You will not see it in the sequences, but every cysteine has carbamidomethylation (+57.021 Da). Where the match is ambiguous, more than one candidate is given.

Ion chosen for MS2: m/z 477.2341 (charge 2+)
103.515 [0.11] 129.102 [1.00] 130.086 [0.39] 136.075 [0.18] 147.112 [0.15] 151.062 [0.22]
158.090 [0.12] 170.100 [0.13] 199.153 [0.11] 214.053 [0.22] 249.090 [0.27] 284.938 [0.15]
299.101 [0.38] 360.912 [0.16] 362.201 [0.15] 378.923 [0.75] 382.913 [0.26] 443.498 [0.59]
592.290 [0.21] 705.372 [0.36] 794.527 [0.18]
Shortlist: {"TM[Oxidation]ITENTK": "99%"}
Mods: oxidation on M2
Elemental formula: C38H68N10O16S
Error: +0.1 ppm
Matched intensity: 42%
Bond coverage: 4 of 7
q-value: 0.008
Protein match: B3/B4 tRNA-binding domain-containing protein (HMPREF9195_01531, A0AA87TEJ6)
Protein positions: 177-184
Neutral mass: 952.454 Da
Residues whose order the peaks leave open: T1-M2, T4-E5, N6-T7
Ions assigned: y1 +K = 147.112; y3 +NT = 362.201; y5 +TE = 592.290; y6 +I = 705.372; b2 +TM[Oxidation] = 249.090; y1-H2O = 129.102; y1-NH3 = 130.086

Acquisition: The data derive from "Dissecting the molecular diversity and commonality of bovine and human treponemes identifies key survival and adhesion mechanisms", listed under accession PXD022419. Sample details: material: cell pellet. For digestion, trypsin was used. Note that the instrument was Q Exactive.